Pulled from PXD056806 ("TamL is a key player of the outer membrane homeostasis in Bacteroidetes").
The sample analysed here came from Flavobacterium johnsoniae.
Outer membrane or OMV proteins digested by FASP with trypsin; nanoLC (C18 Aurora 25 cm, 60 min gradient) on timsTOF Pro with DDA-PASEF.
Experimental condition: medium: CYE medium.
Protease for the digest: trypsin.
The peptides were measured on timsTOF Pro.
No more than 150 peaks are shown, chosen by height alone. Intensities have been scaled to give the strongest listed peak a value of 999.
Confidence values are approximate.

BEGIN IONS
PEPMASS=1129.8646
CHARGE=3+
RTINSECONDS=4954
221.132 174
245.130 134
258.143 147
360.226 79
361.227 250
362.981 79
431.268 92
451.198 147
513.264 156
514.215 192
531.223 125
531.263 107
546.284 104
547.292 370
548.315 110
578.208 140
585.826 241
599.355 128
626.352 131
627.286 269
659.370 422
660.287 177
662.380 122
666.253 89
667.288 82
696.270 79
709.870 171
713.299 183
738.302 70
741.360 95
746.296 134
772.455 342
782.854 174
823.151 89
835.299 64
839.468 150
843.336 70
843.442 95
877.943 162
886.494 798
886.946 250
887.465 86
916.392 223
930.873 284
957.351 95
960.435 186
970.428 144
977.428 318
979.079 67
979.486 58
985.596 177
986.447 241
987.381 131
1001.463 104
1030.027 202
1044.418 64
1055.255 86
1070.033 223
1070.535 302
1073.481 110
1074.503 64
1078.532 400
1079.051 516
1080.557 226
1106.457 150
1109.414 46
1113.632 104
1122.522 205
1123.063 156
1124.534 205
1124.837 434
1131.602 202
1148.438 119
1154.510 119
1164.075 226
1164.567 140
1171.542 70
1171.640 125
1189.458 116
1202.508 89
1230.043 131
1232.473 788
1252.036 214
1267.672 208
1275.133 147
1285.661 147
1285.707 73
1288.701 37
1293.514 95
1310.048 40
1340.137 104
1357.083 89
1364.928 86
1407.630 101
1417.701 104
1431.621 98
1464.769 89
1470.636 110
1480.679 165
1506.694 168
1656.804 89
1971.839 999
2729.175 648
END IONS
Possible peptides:
* TFMADFEDSTSPTWQNLMDGQVNLIDAVNK - 0.90
PTMs: none | Elemental formula: C147H223N37O51S2 | Calculated monoisotopic mass: 3386.5435 Da | Matched intensity: 42% | Backbone bonds with an ion: 17 of 29 | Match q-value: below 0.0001 | From protein: Malate synthase (Fjoh_1738, A5FJ45) | Protein positions: 121-150 | Observed mass: 3386.572 Da | Residues the ladder does not order: T1-A4, D5-F6, E7-D8, T10-S11, W14-L17, Q21-V22, V28-K30
Annotation: 221.132 [a2], 360.226 [y3], 431.268 [y4], 451.198 [b4], 546.284 [y5], 548.315 [y10-H2O^2], 585.826 [y11^2], 627.286 [int PTWQN], 659.370 [y6], 713.299 [b6], 772.455 [y7], 877.943 [y16-NH3^2], 886.494 [y8], 957.351 [b8], 979.486 [y17^2], 1030.027 [y18^2], 1044.418 [b9], 1070.033 [y19-NH3^2], 1070.535 [y19-NH3^2+i], 1078.532 [y19^2], 1113.632 [y10], 1164.075 [y21-NH3^2], 1164.567 [y21-NH3^2+i], 1232.473 [b11], 1267.672 [y12-H2O], 1285.661 [y12], 1971.839 [b17], 2729.175 [b24]